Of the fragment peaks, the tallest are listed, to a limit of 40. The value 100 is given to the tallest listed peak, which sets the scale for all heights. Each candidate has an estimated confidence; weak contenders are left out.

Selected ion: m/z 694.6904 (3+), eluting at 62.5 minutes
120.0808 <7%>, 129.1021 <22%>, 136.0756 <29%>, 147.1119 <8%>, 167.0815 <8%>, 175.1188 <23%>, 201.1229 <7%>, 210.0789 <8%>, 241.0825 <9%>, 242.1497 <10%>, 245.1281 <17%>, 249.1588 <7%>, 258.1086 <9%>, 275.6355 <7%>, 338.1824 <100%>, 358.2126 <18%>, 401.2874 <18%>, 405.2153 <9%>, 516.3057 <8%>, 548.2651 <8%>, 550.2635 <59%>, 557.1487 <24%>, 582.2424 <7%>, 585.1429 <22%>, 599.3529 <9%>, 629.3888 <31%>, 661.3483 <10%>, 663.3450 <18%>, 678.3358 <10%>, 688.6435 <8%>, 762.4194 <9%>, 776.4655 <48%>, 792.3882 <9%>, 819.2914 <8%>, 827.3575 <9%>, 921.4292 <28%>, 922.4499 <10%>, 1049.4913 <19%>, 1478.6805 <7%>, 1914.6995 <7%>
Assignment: ASPFLLQYIQEEIPDYR
Probability: 0.80
Lower-ranked matches: ASPFLLQYIQEEIPN[Deamidated]YR [0.10]
Precursor neutral mass: 2081.049 Da
Peaks accounted for for the leading candidate: 175.1188 = y(1) +R, 338.1824 = y(2) +Y, 550.2635 = y(4) +PD, 275.6355 = y(4)^2, 663.3450 = y(5) +I, 792.3882 = y(6) +E, 921.4292 = y(7) +E, 1049.4913 = y(8) +Q, 242.1497 = internal LQ, 245.1281 = internal PF, 258.1086 = internal QE, 358.2126 = internal PFL, 405.2153 = internal LQY, 599.3529 = internal PFLLQ, 762.4194 = internal PFLLQY, 120.0808 = immonium F, 136.0756 = immonium Y

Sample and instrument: In terms of species, the sample is from Homo sapiens. Proteins were proteolysed with trypsin. The experiment used HCD for fragmentation.